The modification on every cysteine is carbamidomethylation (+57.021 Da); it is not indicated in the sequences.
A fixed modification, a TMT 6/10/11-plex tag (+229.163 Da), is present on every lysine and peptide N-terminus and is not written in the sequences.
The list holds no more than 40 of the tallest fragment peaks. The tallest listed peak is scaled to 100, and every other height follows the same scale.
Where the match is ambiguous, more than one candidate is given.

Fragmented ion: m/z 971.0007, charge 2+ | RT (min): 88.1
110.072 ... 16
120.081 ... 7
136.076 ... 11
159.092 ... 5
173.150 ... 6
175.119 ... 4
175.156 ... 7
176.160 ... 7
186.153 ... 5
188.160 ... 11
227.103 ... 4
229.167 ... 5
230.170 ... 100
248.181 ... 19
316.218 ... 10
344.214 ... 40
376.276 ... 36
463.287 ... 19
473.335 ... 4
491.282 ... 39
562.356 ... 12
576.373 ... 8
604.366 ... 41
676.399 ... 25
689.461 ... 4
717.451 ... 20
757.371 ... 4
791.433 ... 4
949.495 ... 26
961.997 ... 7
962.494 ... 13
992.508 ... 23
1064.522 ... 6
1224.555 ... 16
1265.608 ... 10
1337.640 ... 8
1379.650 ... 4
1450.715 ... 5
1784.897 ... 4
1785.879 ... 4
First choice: NFLICDGTDNWK
Match probability: 0.99
Alternatives: n/a
Modifications: only the fixed ones; Theoretical neutral mass: 1939.9868 Da; Error: +0.0 ppm; Explained intensity: 81%; Backbone bonds with an ion: 10 of 11; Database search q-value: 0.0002; Protein's organism: Bos taurus; Precursor neutral mass: 1939.987 Da
Marked peaks:
376.276: y(1)
562.356: y(2)
676.399: y(3)
791.433: y(4)
949.495: y(6)
1064.522: y(7)
1224.555: y(8)
1337.640: y(9)
1450.715: y(10)
344.214: b(1)
491.282: b(2)
604.366: b(3)
717.451: b(4)
992.508: b(6)
1265.608: b(9)
1379.650: b(10)
316.218: a(1)
463.287: a(2)
576.373: a(3)
961.997: precursor-H2O++
962.494: precursor-NH3++
120.081: imm. F
159.092: imm. W
230.170: tag ion

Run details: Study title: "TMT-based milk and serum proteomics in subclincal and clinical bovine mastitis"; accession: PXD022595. This sample is of Bos taurus origin. Protein digestion was performed with trypsin. Measurements were performed with Q Exactive as the instrument.